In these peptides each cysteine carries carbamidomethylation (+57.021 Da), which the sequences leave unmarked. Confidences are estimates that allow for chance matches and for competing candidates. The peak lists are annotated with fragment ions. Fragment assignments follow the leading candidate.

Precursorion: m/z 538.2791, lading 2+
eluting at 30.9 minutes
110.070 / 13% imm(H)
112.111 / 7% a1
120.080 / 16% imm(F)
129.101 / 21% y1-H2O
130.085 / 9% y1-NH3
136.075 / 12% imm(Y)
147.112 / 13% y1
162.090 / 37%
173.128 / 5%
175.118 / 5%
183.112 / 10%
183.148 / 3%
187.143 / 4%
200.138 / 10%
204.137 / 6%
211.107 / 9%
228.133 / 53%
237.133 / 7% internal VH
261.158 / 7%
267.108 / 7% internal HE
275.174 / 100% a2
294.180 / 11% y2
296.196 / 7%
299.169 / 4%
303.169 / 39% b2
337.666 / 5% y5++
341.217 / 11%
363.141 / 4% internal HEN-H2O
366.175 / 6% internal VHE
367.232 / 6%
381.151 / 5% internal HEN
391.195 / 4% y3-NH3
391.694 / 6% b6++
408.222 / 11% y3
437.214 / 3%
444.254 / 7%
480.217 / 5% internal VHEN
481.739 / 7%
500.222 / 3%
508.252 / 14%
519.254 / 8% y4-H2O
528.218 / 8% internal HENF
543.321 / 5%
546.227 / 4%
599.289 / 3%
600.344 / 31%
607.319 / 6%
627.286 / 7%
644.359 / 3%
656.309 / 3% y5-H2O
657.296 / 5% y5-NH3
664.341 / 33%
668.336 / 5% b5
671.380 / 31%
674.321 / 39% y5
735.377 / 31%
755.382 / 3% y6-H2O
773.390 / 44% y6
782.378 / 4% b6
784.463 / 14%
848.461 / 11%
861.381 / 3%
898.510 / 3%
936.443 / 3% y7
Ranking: {"[Delta:H(2)C(2)]-LYVHENFK": 0.80}

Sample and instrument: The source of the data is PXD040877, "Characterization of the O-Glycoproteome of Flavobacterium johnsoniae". Sampled organism(s): Flavobacterium johnsoniae UW101. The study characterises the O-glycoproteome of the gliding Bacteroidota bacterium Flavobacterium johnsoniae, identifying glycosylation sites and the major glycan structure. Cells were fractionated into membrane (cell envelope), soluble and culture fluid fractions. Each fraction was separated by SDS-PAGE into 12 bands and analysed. Sample conditions: strain: UW101; material: soluble fraction; extract: SDS-PAGE gel bands, trypsin digest. The enzyme used for digestion was trypsin. Which instrument? Orbitrap Fusion Lumos.